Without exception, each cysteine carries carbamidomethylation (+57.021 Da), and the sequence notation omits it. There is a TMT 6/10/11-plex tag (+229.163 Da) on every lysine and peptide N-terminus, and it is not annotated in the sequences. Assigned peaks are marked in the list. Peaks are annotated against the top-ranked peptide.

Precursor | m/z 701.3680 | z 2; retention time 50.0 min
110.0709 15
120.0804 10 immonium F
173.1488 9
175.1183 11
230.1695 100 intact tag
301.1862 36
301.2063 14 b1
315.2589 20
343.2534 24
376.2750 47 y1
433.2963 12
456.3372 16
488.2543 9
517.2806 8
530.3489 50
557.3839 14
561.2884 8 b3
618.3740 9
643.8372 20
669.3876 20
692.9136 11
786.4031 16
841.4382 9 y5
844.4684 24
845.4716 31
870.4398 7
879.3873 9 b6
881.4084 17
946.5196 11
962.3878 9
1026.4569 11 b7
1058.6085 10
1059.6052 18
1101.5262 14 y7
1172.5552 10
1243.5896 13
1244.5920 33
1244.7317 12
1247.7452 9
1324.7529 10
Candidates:
* AMESCAFK 0.95
Formula: C55[13C]8H102N12[15N]2O17S2 | Calculated monoisotopic mass: 1400.7198 Da | Intensity explained: 30% | Bonds covered: 4 of 7 | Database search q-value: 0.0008 | Protein match: Mitochondrial import inner membrane translocase subunit TIM22 (TIMM22, A0ABI8ANQ7) | Location: 65-72 | Organism: Felis catus | Measured neutral mass: 1400.721 Da | Order taken from the database: M2-E3, S4-A6

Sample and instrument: The sample was sourced from Felis catus. Protein digestion was performed with trypsin. Instrument: Orbitrap Fusion Lumos.